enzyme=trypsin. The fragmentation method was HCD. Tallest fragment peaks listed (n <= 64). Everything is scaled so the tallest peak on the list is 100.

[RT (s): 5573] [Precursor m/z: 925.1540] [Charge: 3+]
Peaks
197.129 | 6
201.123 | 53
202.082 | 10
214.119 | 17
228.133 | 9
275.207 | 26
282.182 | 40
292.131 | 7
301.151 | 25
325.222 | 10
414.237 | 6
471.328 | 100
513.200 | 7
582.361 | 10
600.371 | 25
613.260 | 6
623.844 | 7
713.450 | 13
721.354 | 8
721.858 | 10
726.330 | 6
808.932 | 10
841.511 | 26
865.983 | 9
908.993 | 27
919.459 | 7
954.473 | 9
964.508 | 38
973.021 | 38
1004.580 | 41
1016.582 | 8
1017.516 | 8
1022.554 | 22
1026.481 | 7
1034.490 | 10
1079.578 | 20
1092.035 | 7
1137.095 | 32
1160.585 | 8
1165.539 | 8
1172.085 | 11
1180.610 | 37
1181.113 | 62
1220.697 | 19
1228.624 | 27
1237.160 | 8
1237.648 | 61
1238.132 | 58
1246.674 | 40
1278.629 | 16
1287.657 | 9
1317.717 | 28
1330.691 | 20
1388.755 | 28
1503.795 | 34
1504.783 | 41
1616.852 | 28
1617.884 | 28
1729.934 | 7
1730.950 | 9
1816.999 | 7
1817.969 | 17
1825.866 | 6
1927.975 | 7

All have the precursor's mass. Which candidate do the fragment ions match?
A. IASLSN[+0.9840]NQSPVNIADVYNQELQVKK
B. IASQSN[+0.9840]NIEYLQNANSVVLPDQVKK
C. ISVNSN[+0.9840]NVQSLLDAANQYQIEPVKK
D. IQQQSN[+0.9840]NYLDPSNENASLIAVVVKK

ISVNSN[+0.9840]NVQSLLDAANQYQIEPVKK, candidate C. Tally of matched b and y ions: 3 for A, 3 for B, 25 for C and 2 for D.

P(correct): 0.95
Fragment assignments: {"y4+": 471.328, "y21++ isotope": 1181.113, "y22++": 1237.648, "b2+": 201.123, "y8+": 1004.580, "y10+": 1246.674, "b3-H2O+": 282.182, "y17++": 973.021, "y17-NH3++": 964.508, "y21++": 1180.610, "y13+": 1503.795, "y20++": 1137.095, "y12+": 1388.755, "y14+": 1616.852, "y11+": 1317.717, "y22-H2O++": 1228.624, "y16++": 908.993, "y2+": 275.207, "y7+": 841.511, "y5+": 600.371, "internal-SVN": 301.151, "y18++": 1022.554, "y19++": 1079.578, "y24++": 1330.691, "internal-VN": 214.119, "y23-NH3++": 1278.629, "y6+": 713.450, "y21-NH3++": 1172.085, "internal-NS": 202.082, "internal-PVK": 325.222, "y14++": 808.932, "y5-H2O+": 582.361, "internal-VQ": 228.133, "y15+ isotope": 1730.950, "y10++": 623.844, "y16+": 1816.999, "precursor-NH3+++": 919.459, "y15+": 1729.934, "internal-QY": 292.131, "b10-H2O+": 1026.481, "b4+": 414.237, "internal-PV": 197.129}